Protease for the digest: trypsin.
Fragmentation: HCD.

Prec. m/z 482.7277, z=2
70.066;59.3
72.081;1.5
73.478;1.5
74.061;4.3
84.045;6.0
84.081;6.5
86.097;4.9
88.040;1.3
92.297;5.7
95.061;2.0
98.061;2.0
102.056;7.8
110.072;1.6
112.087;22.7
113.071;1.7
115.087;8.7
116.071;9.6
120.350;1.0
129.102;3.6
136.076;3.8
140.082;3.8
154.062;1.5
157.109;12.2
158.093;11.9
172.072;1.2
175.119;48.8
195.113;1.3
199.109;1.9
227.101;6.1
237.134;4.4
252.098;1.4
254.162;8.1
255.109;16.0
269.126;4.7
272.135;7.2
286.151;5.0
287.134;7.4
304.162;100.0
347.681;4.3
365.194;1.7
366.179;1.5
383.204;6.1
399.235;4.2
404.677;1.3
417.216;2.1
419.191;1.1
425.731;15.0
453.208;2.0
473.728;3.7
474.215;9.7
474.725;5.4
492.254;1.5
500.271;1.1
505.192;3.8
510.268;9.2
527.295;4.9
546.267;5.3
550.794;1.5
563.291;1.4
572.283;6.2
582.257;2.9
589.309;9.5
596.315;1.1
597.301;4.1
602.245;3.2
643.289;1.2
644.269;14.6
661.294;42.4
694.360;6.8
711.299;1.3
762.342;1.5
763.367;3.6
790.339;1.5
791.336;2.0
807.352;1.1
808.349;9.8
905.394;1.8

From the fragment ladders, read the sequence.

The neutral mass calculated from the precursor m/z 482.7277 and charge 2+ is 963.441 Da.

y ladder, starting at 19.018 for water plus a proton, read from the C-terminus:
y1 175.119: +156.101 = R
y2 304.162: +129.043 = E
y3 419.191: +115.029 = D
y4 582.257: +163.066 = Y
y5 711.299: +129.042 = E
y6 808.349: +97.050 = P
Gap between the last y ion and the whole peptide (MH+): 156.10 = R

The b series is read from the N-terminus and starts from a proton (1.007):
b2 254.162: +253.155 = a gap, perhaps P + R
b3 383.204: +129.042 = E
b4 546.267: +163.063 = Y
b5 661.294: +115.027 = D
b6 790.339: +129.045 = E
Going from the last b ion to the whole peptide (MH+ minus water): 156.10 = R

For the matched peptide, RPEYDER, the calculated mass is 963.441 Da.

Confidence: confident, 99%
Assignments:
| m/z | ion |
|---|---|
| 175.119 | y1 |
| 304.162 | y2 |
| 419.191 | y3 |
| 582.257 | y4 |
| 711.299 | y5 |
| 808.349 | y6 |
| 404.677 | y6++ |
| 254.162 | b2 |
| 383.204 | b3 |
| 546.267 | b4 |
| 661.294 | b5 |
| 790.339 | b6 |
| 157.109 | y1-H2O |
| 158.093 | y1-NH3 |
| 286.151 | y2-H2O |
| 287.134 | y2-NH3 |
| 237.134 | b2-NH3 |
| 365.194 | b3-H2O |
| 366.179 | b3-NH3 |
| 643.289 | b5-H2O |
| 644.269 | b5-NH3 |
| 762.342 | a6 |
| 473.728 | precursor-H2O++ |
| 474.215 | precursor-NH3++ |
| 199.109 | PE-CO internal |
| 227.101 | PE internal |
| 505.192 | PEYD internal |
| 70.066 | imm P |
| 84.045 | imm E-H2O |
| 88.040 | imm D |
| 102.056 | imm E |
| 112.087 | imm R-NH3 |
| 136.076 | imm Y |